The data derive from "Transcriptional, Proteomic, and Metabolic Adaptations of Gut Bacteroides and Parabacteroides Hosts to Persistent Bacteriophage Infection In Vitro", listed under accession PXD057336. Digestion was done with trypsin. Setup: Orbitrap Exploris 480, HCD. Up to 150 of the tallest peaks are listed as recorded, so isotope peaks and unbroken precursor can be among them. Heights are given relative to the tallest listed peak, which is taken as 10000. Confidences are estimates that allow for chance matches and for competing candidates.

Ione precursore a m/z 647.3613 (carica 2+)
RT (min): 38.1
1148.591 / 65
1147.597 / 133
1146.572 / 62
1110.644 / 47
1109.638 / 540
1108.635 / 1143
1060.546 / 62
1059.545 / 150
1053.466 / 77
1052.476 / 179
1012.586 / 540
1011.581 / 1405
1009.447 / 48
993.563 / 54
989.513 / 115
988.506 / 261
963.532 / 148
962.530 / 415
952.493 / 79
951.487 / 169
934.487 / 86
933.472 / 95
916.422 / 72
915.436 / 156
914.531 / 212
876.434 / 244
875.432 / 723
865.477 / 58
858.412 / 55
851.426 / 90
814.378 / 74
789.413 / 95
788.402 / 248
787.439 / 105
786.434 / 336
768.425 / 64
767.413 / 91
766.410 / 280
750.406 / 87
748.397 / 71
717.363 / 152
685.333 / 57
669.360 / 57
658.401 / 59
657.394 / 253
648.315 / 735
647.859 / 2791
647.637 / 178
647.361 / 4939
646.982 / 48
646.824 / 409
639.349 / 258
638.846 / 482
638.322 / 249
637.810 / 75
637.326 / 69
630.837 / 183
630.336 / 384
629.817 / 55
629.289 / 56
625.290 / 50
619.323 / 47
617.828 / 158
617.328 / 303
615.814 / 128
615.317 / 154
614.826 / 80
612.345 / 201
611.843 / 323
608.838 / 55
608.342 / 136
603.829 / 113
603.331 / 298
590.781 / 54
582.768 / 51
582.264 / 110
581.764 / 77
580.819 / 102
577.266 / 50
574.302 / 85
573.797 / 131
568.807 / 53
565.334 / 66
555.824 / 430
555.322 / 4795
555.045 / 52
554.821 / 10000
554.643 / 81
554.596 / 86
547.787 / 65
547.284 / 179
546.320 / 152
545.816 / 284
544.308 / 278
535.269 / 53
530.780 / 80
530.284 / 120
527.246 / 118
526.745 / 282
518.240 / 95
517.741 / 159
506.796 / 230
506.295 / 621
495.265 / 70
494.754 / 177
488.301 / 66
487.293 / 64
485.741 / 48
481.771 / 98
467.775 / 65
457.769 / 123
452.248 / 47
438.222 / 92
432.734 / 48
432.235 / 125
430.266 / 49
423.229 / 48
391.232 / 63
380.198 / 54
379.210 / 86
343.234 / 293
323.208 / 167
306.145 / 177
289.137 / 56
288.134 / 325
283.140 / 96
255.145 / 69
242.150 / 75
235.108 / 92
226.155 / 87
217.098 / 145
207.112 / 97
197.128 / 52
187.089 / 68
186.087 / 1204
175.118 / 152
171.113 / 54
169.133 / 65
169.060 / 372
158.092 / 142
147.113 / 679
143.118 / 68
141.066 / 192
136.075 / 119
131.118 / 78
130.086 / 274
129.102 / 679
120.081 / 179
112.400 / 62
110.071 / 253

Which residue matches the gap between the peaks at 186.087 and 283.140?
The difference is 97.053, which corresponds to proline (P), residue mass 97.053.

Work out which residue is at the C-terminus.
Lysine, symbol K.

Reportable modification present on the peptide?
Nope.

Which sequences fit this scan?
ANPPKEIGGSPVK (99%)

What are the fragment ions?
129.10 = y(1)-H2O, 130.09 = y(1)-NH3, 143.12 = int IG-CO, 147.11 = y(1), 158.09 = a(2), 169.06 = b(2)-NH3, 169.13 = int PV-CO, 171.11 = int IG, 186.09 = b(2), 187.09 = b(2) 13C, 197.13 = int PV, 226.16 = int PK, 255.15 = a(3), 283.14 = b(3), 323.21 = int PPK, 343.23 = y(3), 430.27 = y(4), 452.25 = int PPKE, 457.77 = y(9) 2+, 506.30 = y(10) 2+, 506.80 = y(10) 2+ 13C, 544.31 = y(6), 545.82 = y(11)-H2O 2+, 546.32 = y(11)-H2O 2+ 13C, 554.82 = y(11) 2+, 555.32 = y(11) 2+ 13C, 555.82 = y(11) 2+ 13C2, 565.33 = int PPKEI, 603.33 = y(12)-NH3 2+, 603.83 = y(12)-NH3 2+ 13C, 611.84 = y(12) 2+, 612.35 = y(12) 2+ 13C, 619.32 = b(6)-H2O, 637.33 = b(6), 638.85 = prec-NH3 2+, 639.35 = prec-NH3 2+ 13C, 647.36 = prec 2+, 647.86 = prec 2+ 13C, 657.39 = y(7), 658.40 = y(7) 13C, 786.43 = y(8), 787.44 = y(8) 13C, 914.53 = y(9), 933.47 = b(10)-H2O, 951.49 = b(10), 952.49 = b(10) 13C, 993.56 = y(10)-H2O, 1011.58 = y(10), 1012.59 = y(10) 13C, 1108.64 = y(11), 1109.64 = y(11) 13C, 1110.64 = y(11) 13C2
Probable second peptide in the scan: IQHTETVM[+15.9949]YR (2+), giving 175.12 = y(1), 242.15 = b(2), 379.21 = b(3), 685.33 = y(5), 814.38 = y(6), 1052.48 = y(8)